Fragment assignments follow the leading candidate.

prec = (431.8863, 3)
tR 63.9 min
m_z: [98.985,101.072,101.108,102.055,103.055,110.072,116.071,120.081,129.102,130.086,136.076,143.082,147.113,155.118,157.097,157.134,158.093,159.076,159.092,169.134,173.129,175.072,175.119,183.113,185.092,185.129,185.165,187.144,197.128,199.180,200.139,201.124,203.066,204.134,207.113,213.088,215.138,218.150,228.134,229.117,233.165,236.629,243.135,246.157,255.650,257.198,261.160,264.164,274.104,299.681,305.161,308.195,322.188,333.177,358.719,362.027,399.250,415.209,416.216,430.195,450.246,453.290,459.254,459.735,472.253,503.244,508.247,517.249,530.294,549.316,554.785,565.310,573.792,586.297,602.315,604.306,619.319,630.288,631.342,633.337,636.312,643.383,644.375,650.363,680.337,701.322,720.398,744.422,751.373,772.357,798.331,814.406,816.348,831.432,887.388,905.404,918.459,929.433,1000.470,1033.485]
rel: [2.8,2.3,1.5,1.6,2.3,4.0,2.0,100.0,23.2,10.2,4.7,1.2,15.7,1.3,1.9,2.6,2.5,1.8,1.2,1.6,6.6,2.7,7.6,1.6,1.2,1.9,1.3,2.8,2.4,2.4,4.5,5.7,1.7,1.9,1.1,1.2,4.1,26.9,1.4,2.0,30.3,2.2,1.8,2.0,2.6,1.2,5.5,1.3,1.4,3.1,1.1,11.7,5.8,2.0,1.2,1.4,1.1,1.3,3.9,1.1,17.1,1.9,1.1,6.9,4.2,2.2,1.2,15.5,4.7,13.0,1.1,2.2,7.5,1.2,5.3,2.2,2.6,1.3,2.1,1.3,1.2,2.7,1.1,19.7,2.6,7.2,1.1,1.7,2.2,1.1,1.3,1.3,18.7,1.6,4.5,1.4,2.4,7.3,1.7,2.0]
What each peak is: 101.11 [imm(K)]; 120.08 [imm(F)]; 129.10 [y1-H2O]; 130.09 [y1-NH3]; 147.11 [y1]; 175.07 [DS-CO internal]; 200.14 [y2-H2O]; 201.12 [y2-NH3]; 203.07 [DS internal]; 218.15 [y2]; 228.13 [NL internal]; 229.12 [LD internal]; 233.17 [a2]; 261.16 [b2]; 333.18 [y3]; 415.21 [b7-NH3++]; 416.22 [y7++]; 430.20 [y4-H2O]; 459.74 [y8++]; 508.25 [y9-H2O++]; 517.25 [y9++]; 573.79 [y10++]; 586.30 [y5-H2O]; 604.31 [y5]; 814.41 [y7-NH3]; 831.43 [y7]; 918.46 [y8]; 1033.49 [y9]
Best hit: FLDSNLRDDAK 99%
Modified residues: none | Precursor mass error: +0.8 ppm | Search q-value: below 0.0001 | Observed mass: 1292.637 Da
Probably co-isolated: KKSDALTVQFR, charge 3, m/z 431.58; its peaks: 175.12 [y1]; 257.20 [b2]; 322.19 [y2]; 450.25 [y3]; 459.25 [b4]; 530.29 [b5]; 549.32 [y4]; 650.36 [y5]; 744.42 [b7]

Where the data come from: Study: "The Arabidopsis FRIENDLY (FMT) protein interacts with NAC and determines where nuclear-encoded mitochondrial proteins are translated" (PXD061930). Taxon: Arabidopsis thaliana. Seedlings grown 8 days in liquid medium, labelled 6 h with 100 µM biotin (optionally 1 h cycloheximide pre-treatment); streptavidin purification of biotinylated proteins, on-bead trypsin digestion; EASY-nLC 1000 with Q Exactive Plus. Digested with trypsin. The mass spectrometer was Q Exactive Plus.